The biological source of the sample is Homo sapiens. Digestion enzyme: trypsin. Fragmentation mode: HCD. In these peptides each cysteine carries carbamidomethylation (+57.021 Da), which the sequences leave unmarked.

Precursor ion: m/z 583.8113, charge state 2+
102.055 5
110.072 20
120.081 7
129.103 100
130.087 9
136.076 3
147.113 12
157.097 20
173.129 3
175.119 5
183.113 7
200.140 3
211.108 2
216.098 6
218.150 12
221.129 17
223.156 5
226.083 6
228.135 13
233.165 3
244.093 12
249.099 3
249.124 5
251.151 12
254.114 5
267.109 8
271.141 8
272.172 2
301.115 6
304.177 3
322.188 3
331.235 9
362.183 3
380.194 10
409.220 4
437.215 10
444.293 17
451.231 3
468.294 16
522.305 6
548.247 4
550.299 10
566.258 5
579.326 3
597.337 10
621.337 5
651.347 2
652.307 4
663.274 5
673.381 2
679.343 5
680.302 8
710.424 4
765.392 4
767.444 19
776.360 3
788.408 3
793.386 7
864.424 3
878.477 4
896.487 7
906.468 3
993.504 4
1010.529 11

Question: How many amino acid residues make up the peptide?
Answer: Residue count: 10.

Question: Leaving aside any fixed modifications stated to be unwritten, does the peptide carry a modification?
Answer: Affirmative: carbamylation on the N-terminus.

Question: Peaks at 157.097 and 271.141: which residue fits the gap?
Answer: With a residue mass of 114.043, asparagine (N) matches the gap of 114.044.

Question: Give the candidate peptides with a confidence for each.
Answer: [Carbamyl]-INEGLEHLAK
Match confidence: very high
Competing matches: none

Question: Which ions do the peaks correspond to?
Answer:
- 147.113: y1
- 218.150: y2
- 331.235: y3
- 468.294: y4
- 597.337: y5
- 710.424: y6
- 767.444: y7
- 896.487: y8
- 1010.529: y9
- 157.097: b1
- 271.141: b2
- 130.087: y1-NH3
- 200.140: y2-H2O
- 579.326: y5-H2O
- 878.477: y8-H2O
- 993.504: y9-NH3
- 254.114: b2-NH3
- 129.103: a1
- 216.098: internal NE-CO
- 223.156: internal HL-CO
- 226.083: internal NE-H2O
- 244.093: internal NE
- 249.099: internal EH-H2O
- 251.151: internal HL
- 267.109: internal EH
- 301.115: internal NEG
- 322.188: internal HLA
- 362.183: internal LEH-H2O
- 380.194: internal LEH
- 437.215: internal GLEH
- 451.231: internal EHLA
- 102.055: immonium E
- 110.072: immonium H

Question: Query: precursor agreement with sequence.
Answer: Theoretical m/z 583.8118; mass error -0.9 ppm.

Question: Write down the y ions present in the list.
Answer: y1, y2, y3, y4, y5, y6, y7, y8 and y9.